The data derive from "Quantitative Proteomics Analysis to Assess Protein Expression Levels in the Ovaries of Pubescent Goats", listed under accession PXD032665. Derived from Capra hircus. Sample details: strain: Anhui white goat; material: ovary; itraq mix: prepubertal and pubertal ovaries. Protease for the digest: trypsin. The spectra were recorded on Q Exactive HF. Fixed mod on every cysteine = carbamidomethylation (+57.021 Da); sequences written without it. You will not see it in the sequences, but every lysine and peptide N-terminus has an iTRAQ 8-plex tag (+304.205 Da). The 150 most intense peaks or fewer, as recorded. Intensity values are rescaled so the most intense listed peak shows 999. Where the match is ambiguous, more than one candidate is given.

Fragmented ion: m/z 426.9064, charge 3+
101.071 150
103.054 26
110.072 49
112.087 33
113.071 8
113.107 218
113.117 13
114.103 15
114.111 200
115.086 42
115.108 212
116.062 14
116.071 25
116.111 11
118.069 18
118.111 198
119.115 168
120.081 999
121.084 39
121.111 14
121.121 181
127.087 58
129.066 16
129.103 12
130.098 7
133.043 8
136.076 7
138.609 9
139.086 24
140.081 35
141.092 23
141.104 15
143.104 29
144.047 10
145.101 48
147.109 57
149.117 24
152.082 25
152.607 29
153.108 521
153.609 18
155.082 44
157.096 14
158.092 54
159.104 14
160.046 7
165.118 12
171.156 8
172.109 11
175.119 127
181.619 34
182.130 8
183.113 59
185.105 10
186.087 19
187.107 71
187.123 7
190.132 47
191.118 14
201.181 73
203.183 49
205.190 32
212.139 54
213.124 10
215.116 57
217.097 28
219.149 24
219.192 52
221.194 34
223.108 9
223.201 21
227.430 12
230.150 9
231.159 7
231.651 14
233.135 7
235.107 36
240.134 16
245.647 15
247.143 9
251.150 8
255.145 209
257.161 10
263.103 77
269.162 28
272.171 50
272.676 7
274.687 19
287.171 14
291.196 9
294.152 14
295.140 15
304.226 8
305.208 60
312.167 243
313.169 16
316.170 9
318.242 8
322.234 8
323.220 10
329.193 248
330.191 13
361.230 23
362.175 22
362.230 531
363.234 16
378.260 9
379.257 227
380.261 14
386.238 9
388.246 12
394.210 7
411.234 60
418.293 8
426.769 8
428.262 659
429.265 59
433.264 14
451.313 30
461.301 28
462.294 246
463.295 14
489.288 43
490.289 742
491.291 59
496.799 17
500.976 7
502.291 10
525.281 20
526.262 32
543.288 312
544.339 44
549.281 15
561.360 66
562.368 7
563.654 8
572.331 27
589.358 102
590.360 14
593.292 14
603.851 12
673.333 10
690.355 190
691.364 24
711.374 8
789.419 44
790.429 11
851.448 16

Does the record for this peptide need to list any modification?
Modifications to report: none.

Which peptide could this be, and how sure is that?
GQVFDVGPR [very high, 99%]

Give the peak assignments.
* 101.07 = immonium Q
* 112.09 = immonium R-NH3
* 113.11 = tag reporter
* 113.12 = tag reporter
* 114.10 = tag reporter
* 114.11 = tag reporter
* 115.11 = tag reporter
* 116.11 = tag reporter
* 118.11 = tag reporter
* 119.12 = tag reporter
* 121.11 = tag reporter
* 121.12 = tag reporter
* 127.09 = int. GP-CO
* 129.10 = int. VG-CO
* 155.08 = int. GP
* 157.10 = int. VG
* 158.09 = y1-NH3
* 175.12 = y1
* 219.15 = int. VF-CO
* 235.11 = int. FD-CO
* 247.14 = int. VF
* 255.15 = y2-NH3
* 263.10 = int. FD
* 272.17 = y2
* 312.17 = y3-NH3
* 313.17 = y3-NH3 M+1
* 329.19 = y3
* 362.23 = b1
* 363.23 = b1 M+1
* 411.23 = y4-NH3
* 462.29 = a2
* 463.30 = a2 M+1
* 490.29 = b2
* 491.29 = b2 M+1
* 525.28 = y5-H2O
* 526.26 = y5-NH3
* 543.29 = y5
* 561.36 = a3
* 562.37 = a3 M+1
* 572.33 = b3-NH3
* 589.36 = b3
* 590.36 = b3 M+1
* 673.33 = y6-NH3
* 690.36 = y6
* 691.36 = y6 M+1
* 789.42 = y7
* 790.43 = y7 M+1
* 851.45 = b5

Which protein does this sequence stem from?
Mitogen-activated protein kinase (MAPK1, A0A452DK70), residues 52 to 60 (not unique: other genes encoding it, 1).

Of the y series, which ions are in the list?
y1, y2, y3, y5, y6 and y7.

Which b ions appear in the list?
b1, b2, b3 and b5.

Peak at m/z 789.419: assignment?
m/z 789.419, ion y7, the last 7 residues (VFDVGPR), charge 1+.